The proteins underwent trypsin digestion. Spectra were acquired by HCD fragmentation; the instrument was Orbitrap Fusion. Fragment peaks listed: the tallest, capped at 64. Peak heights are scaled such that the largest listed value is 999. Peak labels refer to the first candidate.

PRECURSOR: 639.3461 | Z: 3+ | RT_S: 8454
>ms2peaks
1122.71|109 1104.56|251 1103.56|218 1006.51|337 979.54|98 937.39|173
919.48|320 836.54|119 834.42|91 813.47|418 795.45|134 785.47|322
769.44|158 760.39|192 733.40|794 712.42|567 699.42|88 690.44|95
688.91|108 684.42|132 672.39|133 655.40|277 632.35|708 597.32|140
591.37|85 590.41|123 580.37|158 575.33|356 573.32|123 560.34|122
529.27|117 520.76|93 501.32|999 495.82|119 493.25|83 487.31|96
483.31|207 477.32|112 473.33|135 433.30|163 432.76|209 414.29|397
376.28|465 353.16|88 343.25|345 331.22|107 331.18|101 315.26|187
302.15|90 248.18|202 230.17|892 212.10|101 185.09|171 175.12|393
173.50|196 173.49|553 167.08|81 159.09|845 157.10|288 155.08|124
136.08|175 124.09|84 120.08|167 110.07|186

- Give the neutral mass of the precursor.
  That works out to 1915.016 Da: (m/z − 1.00728) × 3.

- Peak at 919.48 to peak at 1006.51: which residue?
  Gap of 87.03 observed, consistent with residue mass 87.03 for serine (S).

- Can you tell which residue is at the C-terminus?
  R (arginine).

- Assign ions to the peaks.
  b3 (501.32), tag ion (230.17), imm W (159.09), y7 (733.40), y6 (632.35), b6 (712.42), b7 (813.47), b2 (414.29), y1 (175.12), y5 (575.33), b1 (343.25), y9 (1006.51), a7 (785.47), y8 (919.48), internal-SP-CO (157.10), b5 (655.40), y10 M+1 (1104.56), y10 (1103.56), b3-H2O (483.31), a1 (315.26), internal-SP (185.09), imm F (120.08), b4-H2O (580.37), a3 (473.33), b7-H2O (795.45), a6 (684.42), internal-PG (155.08), internal-PGG (212.10), b9-H2O (979.54), internal-PGF (302.15), internal-SP-H2O (167.08)

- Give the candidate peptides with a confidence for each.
  (+229.16)-LASPGGTPSWTGPGFVR (confidence 99%)

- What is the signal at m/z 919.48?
  The peak at m/z 919.48 comes from y8, that is, the last 8 residues (WTGPGFVR), charge 1+.

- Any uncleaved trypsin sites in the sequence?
  Missed sites: 0.

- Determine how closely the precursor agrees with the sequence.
  Calculated m/z 639.3458 implies an error of +0.5 ppm.